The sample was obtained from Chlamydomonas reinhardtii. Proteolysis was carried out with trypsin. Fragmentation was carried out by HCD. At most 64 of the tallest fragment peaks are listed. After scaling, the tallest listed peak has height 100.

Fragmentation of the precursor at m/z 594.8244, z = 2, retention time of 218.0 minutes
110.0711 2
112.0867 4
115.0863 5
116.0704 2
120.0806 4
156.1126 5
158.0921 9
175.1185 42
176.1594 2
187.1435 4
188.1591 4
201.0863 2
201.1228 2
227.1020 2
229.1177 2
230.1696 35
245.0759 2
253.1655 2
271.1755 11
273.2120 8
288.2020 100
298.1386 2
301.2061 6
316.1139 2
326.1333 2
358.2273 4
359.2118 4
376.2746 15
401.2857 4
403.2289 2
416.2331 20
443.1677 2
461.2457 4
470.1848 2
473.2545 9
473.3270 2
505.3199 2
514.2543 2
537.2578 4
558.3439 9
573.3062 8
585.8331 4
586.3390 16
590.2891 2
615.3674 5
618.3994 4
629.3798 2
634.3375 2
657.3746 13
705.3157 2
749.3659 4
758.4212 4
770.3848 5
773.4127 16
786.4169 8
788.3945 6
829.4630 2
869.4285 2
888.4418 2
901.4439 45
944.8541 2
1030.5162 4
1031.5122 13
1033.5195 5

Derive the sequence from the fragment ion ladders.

Precursor m/z = 594.8244, charge = 2+, neutral mass = 1187.634 Da.

Starting from water plus a proton (19.018), the y series reads from the C-terminus:
y1 175.1185: +156.1007 = R
y2 288.2020: +113.0835 = L/I
y3 403.2289: +115.0269 = D
y ion 773.4127: +370.1838 = a gap, not read here
y ion 888.4418: +115.0291 = D
Interval from the last y ion to the full peptide (MH+): 300.20 = A with the terminal +229.16

Take a proton (1.007) as the start and read the b series from the N-terminus:
b1 301.2061: +300.1988 = A with the terminal +229.16
b2 416.2331: +115.0270 = D
b3 473.2545: +57.0214 = G
b4 586.3390: +113.0845 = L/I
b5 657.3746: +71.0356 = A
b6 786.4169: +129.0423 = E
b7 901.4439: +115.0270 = D
Whole peptide (MH+, less water) minus the last b ion: 269.19 = a gap that could be L/I + R

The peptide assignment is (tmt)-ADGLAEDLR, for which the calculated mass is 1187.635 Da. These steps cannot tell L from I.

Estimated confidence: 99%
Ions assigned:
112.0867: immonium R-17
158.0921: y1-17
175.1185: y1
201.0863: internal AE
201.1228: internal DL-28
229.1177: internal DL
230.1696: intact tag
245.0759: internal ED
271.1755: y2-17
273.2120: a1
288.2020: y2
301.2061: b1
316.1139: internal AED
403.2289: y3
416.2331: b2
473.2545: b3
558.3439: a4
586.3390: b4
629.3798: a5
657.3746: b5
758.4212: a6
773.4127: y7
786.4169: b6
888.4418: y8
901.4439: b7